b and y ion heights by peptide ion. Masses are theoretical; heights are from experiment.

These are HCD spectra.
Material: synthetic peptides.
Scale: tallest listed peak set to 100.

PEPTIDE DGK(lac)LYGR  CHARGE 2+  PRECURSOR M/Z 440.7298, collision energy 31
508.288; 100 = y4+
395.204; 76 = y3+
175.119; 59 = y1+
373.172; 54 = b3+
232.140; 22 = y2+
708.404; 11 = y5+
353.674; 8 = b6++
354.706; 8 = y5++
173.056; 6 = b2+
649.319; 1 = b5+
486.256; 1 = b4+
383.216; 1 = y6++
765.425; 1 = y6+
706.341; 1 = b6+

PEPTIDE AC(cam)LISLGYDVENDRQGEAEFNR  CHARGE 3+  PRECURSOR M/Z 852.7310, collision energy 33
1049.975; 100 = y18++
949.917; 69 = y16++
1106.517; 50 = y19++
950.433; 48 = y8+
232.075; 41 = b2+
782.361; 33 = y13++
1163.059; 31 = y20++
345.159; 30 = b3+
1006.459; 28 = y17++
553.771; 16 = y9++
175.119; 15 = y1+
921.406; 11 = y15++
839.874; 9 = y14++
668.305; 8 = y11++
1335.604; 8 = y11+
1335.625; 8 = b12+
636.310; 7 = y5+
436.230; 6 = y3+
822.374; 5 = y7+
283.140; 5 = y4++
732.827; 4 = y12++
289.162; 2 = y2+
765.353; 2 = y6+
878.444; 1 = b8+
658.359; 1 = b6+
545.275; 1 = b5+
1221.561; 1 = y10+
611.284; 1 = y10++

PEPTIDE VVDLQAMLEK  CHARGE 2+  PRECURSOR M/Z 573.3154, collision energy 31
947.487; 100 = y8+
199.144; 63 = b2+
147.113; 41 = y1+
832.460; 39 = y7+
555.314; 39 = b5+
314.171; 37 = b3+
591.317; 37 = y5+
276.155; 17 = y2+
520.280; 16 = y4+
389.239; 12 = y3+
719.376; 9 = y6+
360.191; 6 = y6++
1046.555; 5 = y9+
626.351; 1 = b6+
296.162; 1 = y5++

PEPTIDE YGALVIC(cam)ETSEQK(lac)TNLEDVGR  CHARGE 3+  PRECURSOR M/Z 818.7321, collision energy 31
175.119; 100 = y1+
331.209; 28 = y3+
903.453; 27 = y8+
292.129; 24 = b3+
802.405; 22 = y7+
232.140; 18 = y2+
504.282; 16 = b5+
446.236; 15 = y4+
688.362; 13 = y6+
575.278; 13 = y5+
724.355; 11 = y12++
221.092; 11 = b2+
617.366; 8 = b6+
906.439; 7 = b8+
839.400; 3 = y14++
883.917; 2 = b15++
552.288; 2 = y9++
344.685; 1 = y6++
401.706; 1 = y7++
452.230; 1 = y8++
1103.569; 1 = y9+
1094.519; 1 = b10+
616.318; 1 = y10++

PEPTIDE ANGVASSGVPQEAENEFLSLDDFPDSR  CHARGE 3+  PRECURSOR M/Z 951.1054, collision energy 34
262.151; 100 = y2+
1051.469; 98 = y9+
621.299; 97 = y5+
851.353; 68 = y7+
474.231; 60 = y4+
175.119; 59 = y1+
1164.553; 45 = y10+
243.109; 38 = b3+
736.326; 38 = y6+
964.437; 34 = y8+
1311.622; 29 = y11+
743.368; 26 = b9+
342.177; 25 = b4+
186.087; 13 = b2+
644.300; 12 = b8+
1054.974; 11 = y18++
1554.707; 10 = y13+
413.214; 7 = b5+
587.278; 7 = b7+
377.178; 6 = y3+
1754.787; 6 = y15+

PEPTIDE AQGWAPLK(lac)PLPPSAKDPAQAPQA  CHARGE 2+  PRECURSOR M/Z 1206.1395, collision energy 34
315.166; 100 = y3+
200.103; 27 = b2+
386.203; 24 = y4+
218.114; 22 = y2+
257.124; 16 = b3+

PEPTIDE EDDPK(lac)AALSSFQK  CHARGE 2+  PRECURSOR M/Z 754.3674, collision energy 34
851.462; 100 = y8+
574.819; 83 = y10++
780.425; 69 = y7+
709.388; 46 = y6+
596.304; 44 = y5+
1148.631; 41 = y10+
245.077; 29 = b2+
1051.578; 29 = y9+
147.113; 26 = y1+
275.171; 24 = y2+
509.272; 23 = y4+
422.240; 15 = y3+
1263.658; 8 = y11+
728.310; 7 = b6+
360.104; 5 = b3+
657.273; 5 = b5+
799.347; 5 = b7+

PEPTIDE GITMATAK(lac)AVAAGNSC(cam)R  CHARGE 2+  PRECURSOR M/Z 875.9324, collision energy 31
272.160; 100 = b3+
1215.640; 74 = b13+
171.113; 40 = b2+
175.119; 39 = y1+
593.246; 37 = y5+
917.476; 29 = b9+
474.238; 20 = b5+
575.286; 19 = b6+
646.323; 16 = b7+
674.836; 16 = y13++
588.793; 16 = y11++
1087.582; 15 = b11+
790.880; 13 = y15++
536.225; 13 = y4+
846.439; 10 = b8+
1329.683; 9 = b14+
1348.664; 6 = y13+
788.877; 6 = b16++
735.320; 6 = y7+
1479.704; 5 = y14+
1580.752; 4 = y15+
1158.619; 2 = b12+

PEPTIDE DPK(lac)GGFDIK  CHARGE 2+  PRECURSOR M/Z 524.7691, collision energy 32
260.197; 100 = y2+
147.113; 92 = y1+
636.335; 86 = y6+
413.203; 42 = b3+
467.256; 37 = y8++
836.451; 32 = y7+
674.314; 27 = b6+
470.225; 14 = b4+
213.087; 13 = b2+
789.341; 11 = b7+
375.224; 6 = y3+
418.729; 4 = y7++
261.650; 2 = y4++

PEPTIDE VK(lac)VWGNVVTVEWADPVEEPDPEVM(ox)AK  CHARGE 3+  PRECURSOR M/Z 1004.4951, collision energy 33
855.472; 100 = b7+
147.113; 96 = y1+
300.192; 93 = b2+
399.260; 66 = b3+
756.404; 65 = b6+
528.298; 56 = b9++
954.541; 37 = b8+
428.240; 31 = b7++
1283.699; 30 = b11+
1055.588; 27 = b9+
218.150; 24 = y2+

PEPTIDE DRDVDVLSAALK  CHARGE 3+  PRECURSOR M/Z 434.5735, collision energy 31
601.258; 100 = b5+
489.303; 63 = y5+
700.326; 62 = b6+
602.387; 38 = y6+
147.113; 19 = y1+
260.197; 15 = y2+
402.271; 12 = y4+
331.234; 12 = y3+
486.231; 12 = b4+
387.162; 11 = b3+
301.132; 7 = b5++
701.456; 6 = y7+
813.410; 4 = b7+
245.155; 4 = y5++
301.697; 2 = y6++
350.667; 1 = b6++
194.085; 1 = b3++
816.483; 1 = y8+
971.479; 1 = b9+
201.639; 1 = y4++
243.619; 1 = b4++
351.231; 1 = y7++
450.725; 1 = b8++
900.442; 1 = b8+

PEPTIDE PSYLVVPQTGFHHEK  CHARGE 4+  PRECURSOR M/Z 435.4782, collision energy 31
540.765; 100 = y9++
461.239; 59 = b4+
659.376; 51 = b6+
560.308; 41 = b5+
348.155; 41 = b3+
413.214; 29 = y3+
276.155; 14 = y2+
185.092; 14 = b2+
855.411; 12 = y7+
428.209; 8 = y7++
147.113; 8 = y1+
754.363; 7 = y6+
756.429; 6 = b7+
550.273; 5 = y4+
360.846; 2 = y9+++
275.640; 1 = y4++
983.469; 1 = y8+

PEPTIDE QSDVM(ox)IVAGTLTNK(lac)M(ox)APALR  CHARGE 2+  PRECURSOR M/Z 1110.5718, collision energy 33
175.119; 100 = y1+
1431.762; 45 = y13+
456.293; 42 = y4+
1360.725; 42 = y12+
331.125; 30 = b3+
822.461; 28 = y15++
1530.831; 24 = y14+
577.229; 20 = b5+
527.330; 18 = y5+
216.098; 18 = b2+
1303.704; 16 = y11+
1089.572; 16 = y9+

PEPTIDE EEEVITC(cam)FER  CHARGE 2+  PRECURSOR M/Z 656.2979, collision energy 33
825.392; 100 = y6+
712.308; 96 = y5+
175.119; 66 = y1+
924.461; 31 = y7+
1053.503; 27 = y8+
388.135; 21 = b3+
259.092; 19 = b2+
611.261; 19 = y4+
451.230; 8 = y3+
304.162; 5 = y2+
487.203; 3 = b4+